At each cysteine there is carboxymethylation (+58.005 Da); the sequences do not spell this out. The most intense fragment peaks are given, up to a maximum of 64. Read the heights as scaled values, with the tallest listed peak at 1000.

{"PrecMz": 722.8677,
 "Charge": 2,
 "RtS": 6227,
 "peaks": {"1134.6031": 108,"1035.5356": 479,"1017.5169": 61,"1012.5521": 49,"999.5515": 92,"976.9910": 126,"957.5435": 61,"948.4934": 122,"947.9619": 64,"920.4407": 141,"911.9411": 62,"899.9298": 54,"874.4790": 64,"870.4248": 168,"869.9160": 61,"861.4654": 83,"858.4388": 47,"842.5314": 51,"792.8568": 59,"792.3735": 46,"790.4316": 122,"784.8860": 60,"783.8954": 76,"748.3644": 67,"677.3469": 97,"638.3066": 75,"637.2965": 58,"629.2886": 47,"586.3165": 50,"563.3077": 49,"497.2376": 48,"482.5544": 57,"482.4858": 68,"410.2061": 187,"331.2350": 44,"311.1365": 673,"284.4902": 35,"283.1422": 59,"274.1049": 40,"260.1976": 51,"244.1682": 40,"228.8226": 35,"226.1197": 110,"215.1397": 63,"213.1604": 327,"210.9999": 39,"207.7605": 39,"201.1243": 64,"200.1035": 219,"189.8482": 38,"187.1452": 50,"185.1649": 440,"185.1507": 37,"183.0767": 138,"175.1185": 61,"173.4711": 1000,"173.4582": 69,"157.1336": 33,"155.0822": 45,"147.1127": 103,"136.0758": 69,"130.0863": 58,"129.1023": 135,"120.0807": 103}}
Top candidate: [+27.9949]-GPQVSSALNLDTSK (very likely)
Elemental formula: C60H101N17O24; Precursor error: +0.2 ppm; Measured neutral mass: 1443.721 Da
Explained peaks: y1-H2O (129.1023), y1-NH3 (130.0863), y1 (147.1127), a2 (155.0822), b2 (183.0767), a3 (283.1422), b3 (311.1365), b4 (410.2061), b5 (497.2376), y5 (563.3077), b7-H2O (637.2965), y6 (677.3469), y7 (790.4316), y8 (861.4654), y9 (948.4934), y10-H2O (1017.5169), y10 (1035.5356), y11 (1134.6031)

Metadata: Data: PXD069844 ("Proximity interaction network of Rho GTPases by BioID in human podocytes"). This sample is of Homo sapiens origin. Experimental condition: material: immortalized podocytes, streptavidin pulldown; treatment: BioID bait Rac1; genotype: nucleotide-free mutant. Digestion of the proteins employed trypsin. The measurements were made on Orbitrap Fusion.